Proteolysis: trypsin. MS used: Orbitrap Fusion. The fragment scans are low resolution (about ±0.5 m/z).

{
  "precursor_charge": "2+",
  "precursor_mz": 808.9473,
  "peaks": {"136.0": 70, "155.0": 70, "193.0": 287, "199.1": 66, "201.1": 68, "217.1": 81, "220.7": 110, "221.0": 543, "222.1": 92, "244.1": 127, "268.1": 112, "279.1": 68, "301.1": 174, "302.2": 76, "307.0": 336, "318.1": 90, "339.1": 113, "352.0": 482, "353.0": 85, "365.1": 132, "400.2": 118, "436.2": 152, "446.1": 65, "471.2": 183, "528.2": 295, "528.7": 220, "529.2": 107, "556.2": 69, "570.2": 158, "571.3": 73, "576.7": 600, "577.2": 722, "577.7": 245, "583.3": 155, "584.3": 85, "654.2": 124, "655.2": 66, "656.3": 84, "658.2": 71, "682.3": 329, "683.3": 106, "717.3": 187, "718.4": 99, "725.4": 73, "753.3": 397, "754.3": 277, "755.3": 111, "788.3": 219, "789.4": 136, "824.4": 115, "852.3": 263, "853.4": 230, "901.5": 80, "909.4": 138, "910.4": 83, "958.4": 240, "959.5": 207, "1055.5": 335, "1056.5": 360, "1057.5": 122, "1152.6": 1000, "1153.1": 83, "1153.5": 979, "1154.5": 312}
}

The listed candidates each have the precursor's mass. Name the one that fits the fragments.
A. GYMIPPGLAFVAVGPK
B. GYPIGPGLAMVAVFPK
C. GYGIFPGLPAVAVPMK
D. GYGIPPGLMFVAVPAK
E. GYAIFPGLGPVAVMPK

A, which is GYMIPPGLAFVAVGPK. Match counts for b and y ions: 15 for A, 5 for B, 1 for C, 3 for D and 3 for E.

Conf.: firm, 99%
Peak annotations:
y12+ 1152.6
y12++ 577.2
b2+ 221.0
b3+ 352.0
y11+ 1055.5
y11++ 528.2
a2+ 193.0
y10+ 958.4
y8+ 788.3
y7+ 717.3
y5+ 471.2
y3+ 301.1
y6+ 570.2
y8+ 13C 789.4
y2+ 244.1
y4+ 400.2
y7+ 13C 718.4
b3+ 13C 353.0
y9+ 901.5
y6+ 13C 571.3
imm(Y) 136.0